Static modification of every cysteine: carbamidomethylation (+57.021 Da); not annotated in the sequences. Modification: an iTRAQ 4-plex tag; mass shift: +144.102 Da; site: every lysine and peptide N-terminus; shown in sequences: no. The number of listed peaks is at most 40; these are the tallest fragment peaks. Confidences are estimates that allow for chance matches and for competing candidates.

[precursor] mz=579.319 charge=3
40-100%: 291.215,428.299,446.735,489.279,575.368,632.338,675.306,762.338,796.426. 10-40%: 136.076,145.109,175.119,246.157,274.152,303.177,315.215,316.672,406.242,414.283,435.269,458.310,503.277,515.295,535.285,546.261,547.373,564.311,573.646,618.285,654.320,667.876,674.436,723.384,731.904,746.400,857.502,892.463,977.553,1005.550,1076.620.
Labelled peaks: no ion series assigned
Best hit: not identified
Observed mass: 1734.935 Da

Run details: Taxon: Mus musculus. Experimental condition: material: sperm; itraq mix: Cmtm4 knockout and wild type. enzyme=trypsin. Note that the instrument was Q Exactive.